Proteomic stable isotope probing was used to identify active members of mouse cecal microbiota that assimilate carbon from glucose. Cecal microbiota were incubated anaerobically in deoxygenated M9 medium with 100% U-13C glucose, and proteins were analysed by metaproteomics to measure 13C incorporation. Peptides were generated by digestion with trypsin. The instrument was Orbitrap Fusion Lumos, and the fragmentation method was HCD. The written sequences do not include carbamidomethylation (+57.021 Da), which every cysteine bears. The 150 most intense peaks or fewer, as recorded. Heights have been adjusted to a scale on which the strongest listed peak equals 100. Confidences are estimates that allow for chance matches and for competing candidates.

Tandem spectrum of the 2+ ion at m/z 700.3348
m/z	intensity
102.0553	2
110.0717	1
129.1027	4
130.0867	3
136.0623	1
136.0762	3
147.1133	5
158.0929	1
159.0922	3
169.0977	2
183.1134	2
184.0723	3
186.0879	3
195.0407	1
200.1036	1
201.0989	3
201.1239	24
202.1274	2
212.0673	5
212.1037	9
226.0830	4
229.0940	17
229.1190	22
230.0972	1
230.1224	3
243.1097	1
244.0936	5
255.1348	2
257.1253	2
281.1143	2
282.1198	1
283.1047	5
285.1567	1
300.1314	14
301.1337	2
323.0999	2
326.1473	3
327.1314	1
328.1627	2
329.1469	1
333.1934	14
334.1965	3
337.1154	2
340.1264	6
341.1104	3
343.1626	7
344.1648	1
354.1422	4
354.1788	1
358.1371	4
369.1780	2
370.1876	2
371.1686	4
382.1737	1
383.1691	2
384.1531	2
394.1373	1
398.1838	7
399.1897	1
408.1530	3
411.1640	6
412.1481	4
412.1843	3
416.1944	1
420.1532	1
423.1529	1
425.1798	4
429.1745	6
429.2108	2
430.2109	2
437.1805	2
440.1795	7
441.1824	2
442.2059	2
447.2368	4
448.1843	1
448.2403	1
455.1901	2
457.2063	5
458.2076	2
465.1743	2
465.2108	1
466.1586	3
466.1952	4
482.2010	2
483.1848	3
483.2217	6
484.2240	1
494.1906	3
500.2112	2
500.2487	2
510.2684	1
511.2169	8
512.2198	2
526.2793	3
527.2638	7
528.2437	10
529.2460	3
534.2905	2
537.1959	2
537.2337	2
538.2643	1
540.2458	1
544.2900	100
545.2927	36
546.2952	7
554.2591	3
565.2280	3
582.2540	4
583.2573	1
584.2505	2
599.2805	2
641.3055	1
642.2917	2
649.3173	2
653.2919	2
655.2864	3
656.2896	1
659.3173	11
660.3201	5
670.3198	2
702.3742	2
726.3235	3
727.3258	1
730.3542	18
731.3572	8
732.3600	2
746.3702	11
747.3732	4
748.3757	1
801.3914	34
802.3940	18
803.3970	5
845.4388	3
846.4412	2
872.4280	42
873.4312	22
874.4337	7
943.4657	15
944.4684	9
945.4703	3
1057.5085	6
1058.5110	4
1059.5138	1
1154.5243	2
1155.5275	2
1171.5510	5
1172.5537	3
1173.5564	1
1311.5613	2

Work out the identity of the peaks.
102.0553 Imm-E, 129.1027 y1-18, 130.0867 y1-17, 147.1133 y1, 158.0929 internal NA-28, 159.0922 Imm-W, 186.0879 internal NA, 201.0989 internal NN-28, 201.1239 a2, 202.1274 a2 13C, 212.1037 internal PN, 226.0830 internal EN-18, 229.0940 internal NN, 229.1190 b2, 230.0972 internal NN 13C, 230.1224 b2 13C, 244.0936 internal EN, 257.1253 internal NAA, 285.1567 internal AAAA, 300.1314 internal NNA, 301.1337 internal NNA 13C, 327.1314 internal DPN, 328.1627 internal NAAA, 329.1469 internal AAAD, 333.1934 y2, 334.1965 y2 13C, 340.1264 internal ENN-18, 343.1626 b3, 344.1648 b3 13C, 358.1371 internal ENN, 371.1686 internal NNAA, 398.1838 internal PNW, 399.1897 internal PNW 13C, 429.1745 internal ENNA, 429.2108 a4, 430.2109 y3-17, 440.1795 b4-17, 441.1824 b4-17 13C, 447.2368 y3, 448.2403 y3 13C, 457.2063 b4, 458.2076 b4 13C, 500.2487 a5, 511.2169 b5-17, 512.2198 b5-17 13C, 526.2793 y4-18, 527.2638 y4-17, 528.2437 b5, 529.2460 b5 13C, 544.2900 y4, 545.2927 y4 13C, 546.2952 y4 13C2, 582.2540 b6-17, 583.2573 b6-17 13C, 599.2805 b6, 641.3055 y5-18, 642.2917 y5-17, 653.2919 b7-17, 659.3173 y5, 660.3201 y5 13C, 670.3198 b7, 730.3542 y6, 731.3572 y6 13C, 732.3600 y6 13C2, 801.3914 y7, 802.3940 y7 13C, 803.3970 y7 13C2, 872.4280 y8, 873.4312 y8 13C, 874.4337 y8 13C2, 943.4657 y9, 944.4684 y9 13C, 945.4703 y9 13C2, 1057.5085 y10, 1058.5110 y10 13C, 1059.5138 y10 13C2, 1154.5243 y11-17, 1155.5275 y11-17 13C, 1171.5510 y11, 1172.5537 y11 13C, 1173.5564 y11 13C2

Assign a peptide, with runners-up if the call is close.
VENNAAAADPNWK (very strong)

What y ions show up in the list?
y1, y2, y3, y4, y5, y6, y7, y8, y9, y10 and y11.